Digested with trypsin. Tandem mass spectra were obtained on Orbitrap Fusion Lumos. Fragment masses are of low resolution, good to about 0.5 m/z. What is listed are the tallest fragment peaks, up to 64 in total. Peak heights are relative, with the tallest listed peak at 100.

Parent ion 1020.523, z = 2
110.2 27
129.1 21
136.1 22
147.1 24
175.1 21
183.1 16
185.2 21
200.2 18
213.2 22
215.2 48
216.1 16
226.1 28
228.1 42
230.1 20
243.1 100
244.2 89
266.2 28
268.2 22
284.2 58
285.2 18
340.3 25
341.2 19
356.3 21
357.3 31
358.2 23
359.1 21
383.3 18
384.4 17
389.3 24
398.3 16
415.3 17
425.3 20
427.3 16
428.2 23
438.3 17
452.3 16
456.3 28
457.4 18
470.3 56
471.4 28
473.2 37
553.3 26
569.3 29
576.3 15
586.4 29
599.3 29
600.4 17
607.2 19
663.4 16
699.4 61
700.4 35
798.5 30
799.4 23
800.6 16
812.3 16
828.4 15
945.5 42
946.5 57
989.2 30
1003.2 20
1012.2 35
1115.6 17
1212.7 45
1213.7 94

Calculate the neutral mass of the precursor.
2039.031 Da, i.e. (m/z − 1.00728) × 2.

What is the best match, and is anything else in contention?
LELNENDPGIFVTQSVHK
Conf.: confident
Next best: none

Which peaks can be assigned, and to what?
243.1 -> b2, 699.4 -> y6, 284.2 -> y2, 470.3 -> y4 or b4, 215.2 -> a2, 1212.7 -> y11, 945.5 -> y8, 700.4 -> y6 M+1, 798.5 -> y7, 599.3 -> b5, 266.2 -> y2-H2O, 110.2 -> H immonium, 147.1 -> y1, 356.3 -> b3, 129.1 -> y1-H2O, 383.3 -> y3, 1115.6 -> y10, 452.3 -> b4-H2O or y4-H2O, 828.4 -> b7

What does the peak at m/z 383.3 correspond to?
The signal at m/z 383.3 is annotated y3: the last 3 residues (VHK), charge 1+.

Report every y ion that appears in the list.
y1, y2, y3, y6, y7, y8, y10 and y11.